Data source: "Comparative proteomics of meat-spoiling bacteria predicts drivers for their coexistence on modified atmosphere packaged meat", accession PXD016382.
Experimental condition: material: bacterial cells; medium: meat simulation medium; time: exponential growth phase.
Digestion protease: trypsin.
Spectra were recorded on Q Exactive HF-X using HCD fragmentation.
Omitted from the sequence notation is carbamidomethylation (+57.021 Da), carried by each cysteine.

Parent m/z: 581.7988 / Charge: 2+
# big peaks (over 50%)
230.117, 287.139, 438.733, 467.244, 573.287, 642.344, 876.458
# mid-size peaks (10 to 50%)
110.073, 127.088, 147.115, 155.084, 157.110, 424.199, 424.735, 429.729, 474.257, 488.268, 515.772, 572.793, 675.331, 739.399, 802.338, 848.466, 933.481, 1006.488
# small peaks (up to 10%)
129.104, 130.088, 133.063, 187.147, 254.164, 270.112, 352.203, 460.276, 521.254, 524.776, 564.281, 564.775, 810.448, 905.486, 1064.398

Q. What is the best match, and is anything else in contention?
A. RPYAPGPHGPN
Reliability: near certain

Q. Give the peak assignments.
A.
* 573.287 = precursor-NH3++
* 287.139 = y3
* 230.117 = y2
* 876.458 = b8
* 467.244 = b9++
* 438.733 = b8++
* 642.344 = b6
* 933.481 = b9
* 572.793 = precursor-H2O++
* 488.268 = b4
* 155.084 = int(PG)
* 675.331 = y7
* 848.466 = a8
* 110.073 = imm H
* 127.088 = int(PG-CO)
* 424.199 = y4
* 739.399 = b7
* 515.772 = b10++
* 1006.488 = y10
* 429.729 = b8-H2O++
* 270.112 = y3-NH3
* 905.486 = a9
* 133.063 = y1
* 521.254 = y5
* 460.276 = a4
* 254.164 = b2

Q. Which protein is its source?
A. Small ribosomal subunit protein uS4 (rpsD, A0AAW8R8L7, Carnobacterium divergens), residues 29 to 39 (other genes whose proteins hold it: 1).